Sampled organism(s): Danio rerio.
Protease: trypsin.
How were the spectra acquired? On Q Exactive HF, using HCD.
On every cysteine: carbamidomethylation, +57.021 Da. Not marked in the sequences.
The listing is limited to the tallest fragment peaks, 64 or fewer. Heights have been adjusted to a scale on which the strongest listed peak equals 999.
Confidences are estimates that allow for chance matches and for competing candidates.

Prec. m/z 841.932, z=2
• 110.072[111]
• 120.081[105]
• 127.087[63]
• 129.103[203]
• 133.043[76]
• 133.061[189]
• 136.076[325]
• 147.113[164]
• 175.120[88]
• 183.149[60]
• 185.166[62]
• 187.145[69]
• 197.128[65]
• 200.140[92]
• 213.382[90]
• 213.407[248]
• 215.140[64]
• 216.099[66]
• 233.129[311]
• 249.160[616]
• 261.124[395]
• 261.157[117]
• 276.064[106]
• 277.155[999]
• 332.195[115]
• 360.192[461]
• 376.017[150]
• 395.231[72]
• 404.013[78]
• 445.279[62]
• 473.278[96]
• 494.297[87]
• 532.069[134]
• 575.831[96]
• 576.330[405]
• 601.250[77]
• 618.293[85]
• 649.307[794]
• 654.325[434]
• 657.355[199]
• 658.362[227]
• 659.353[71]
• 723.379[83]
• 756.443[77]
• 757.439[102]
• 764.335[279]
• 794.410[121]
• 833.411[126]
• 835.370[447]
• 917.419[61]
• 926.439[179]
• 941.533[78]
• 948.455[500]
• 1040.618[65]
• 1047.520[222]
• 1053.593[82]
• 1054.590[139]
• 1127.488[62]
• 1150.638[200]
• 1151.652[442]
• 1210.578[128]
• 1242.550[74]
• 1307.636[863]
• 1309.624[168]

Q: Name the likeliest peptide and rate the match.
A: IYVPYVIAN(deam)HYSSR (99%)

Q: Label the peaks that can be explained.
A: b(2) (277.155), y(11) (1307.636), y(5) (649.307), a(2) (249.160), y(8) (948.455), internal-YVP (360.192), y(7) (835.370), y(11)^2 (654.325), internal-PY (261.124), immonium Y (136.076), internal-PY-28 (233.129), y(6) (764.335), y(9) (1047.520), y(10) (1210.578), prec-17^2 (833.411), immonium H (110.072), b(4) (473.278), y(1) (175.120), internal-VP (197.128), a(4) (445.279)

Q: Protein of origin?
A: Metalloendopeptidase (c6ast4, Q4QRC8), residues 87 to 100; number of other genes with the same peptide: 1.

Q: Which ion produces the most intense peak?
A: m/z 277.155 is due to b(2), that is, the first 2 residues (IY), charge 1+.